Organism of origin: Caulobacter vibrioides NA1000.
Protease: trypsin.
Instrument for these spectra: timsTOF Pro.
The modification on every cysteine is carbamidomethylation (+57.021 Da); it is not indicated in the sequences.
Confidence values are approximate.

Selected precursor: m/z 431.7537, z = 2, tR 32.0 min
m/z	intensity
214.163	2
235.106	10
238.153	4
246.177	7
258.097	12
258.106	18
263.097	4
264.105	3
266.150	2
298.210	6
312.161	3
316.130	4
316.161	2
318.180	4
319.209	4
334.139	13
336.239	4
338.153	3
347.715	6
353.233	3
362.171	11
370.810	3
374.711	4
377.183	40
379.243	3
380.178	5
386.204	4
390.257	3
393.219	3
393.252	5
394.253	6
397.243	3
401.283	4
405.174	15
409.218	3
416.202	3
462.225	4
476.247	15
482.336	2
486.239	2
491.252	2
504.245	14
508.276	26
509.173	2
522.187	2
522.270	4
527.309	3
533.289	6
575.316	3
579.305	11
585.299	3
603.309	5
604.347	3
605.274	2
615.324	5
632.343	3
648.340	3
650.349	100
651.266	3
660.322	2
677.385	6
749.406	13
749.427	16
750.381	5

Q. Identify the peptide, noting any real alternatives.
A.
1. LVAADFVK [99%]

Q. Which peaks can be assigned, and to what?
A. 246.177: y2, 393.252: y3, 508.276: y4, 579.305: y5, 650.349: y6, 749.427: y7, 491.252: y4-NH3, 632.343: y6-H2O, 258.106: internal-AAD, 334.139: internal-ADF, 362.171: internal-DFV, 405.174: internal-AADF

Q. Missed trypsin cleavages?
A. No site was missed.

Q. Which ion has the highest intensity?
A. The ion observed at m/z 650.349 is y6. It represents the last 6 residues (AADFVK), charge 1+.